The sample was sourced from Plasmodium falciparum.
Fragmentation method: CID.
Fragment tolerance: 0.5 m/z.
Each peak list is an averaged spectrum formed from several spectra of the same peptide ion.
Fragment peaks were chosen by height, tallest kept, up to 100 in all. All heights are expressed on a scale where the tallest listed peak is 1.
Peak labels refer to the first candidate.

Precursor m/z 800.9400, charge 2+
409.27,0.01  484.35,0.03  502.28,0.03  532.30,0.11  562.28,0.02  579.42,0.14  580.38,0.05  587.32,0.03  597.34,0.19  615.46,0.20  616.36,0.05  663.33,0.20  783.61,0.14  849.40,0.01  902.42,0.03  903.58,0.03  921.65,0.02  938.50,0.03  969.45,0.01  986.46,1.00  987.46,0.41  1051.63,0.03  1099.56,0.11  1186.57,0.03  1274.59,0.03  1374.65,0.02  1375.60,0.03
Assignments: 532.30 -> y4, 663.33 -> y5 +M, 986.46 -> y8 +PII, 1099.56 -> y9 +L, 1186.57 -> y10 +S, 1374.65 -> y12 +TS, 502.28 -> b5, 615.46 -> b6 +L, 938.50 -> b9 +PII, 969.45 -> y8-NH3, 484.35 -> b5-H2O, 597.34 -> b6-H2O, 1051.63 -> b10-H2O, 587.32 -> a6, 616.36 -> b6 iso1, 987.46 -> y8 iso1
Putative peptide: ILTSSLPIIMENNR [very likely, 90%]
Modifications: none
Molecular formula: C69H121N19O22S
Theoretical neutral mass: 1599.8654 Da
Share of listed intensity explained: 83%
Residues whose order the peaks leave open: T3-S4, P7-I9, E11-R14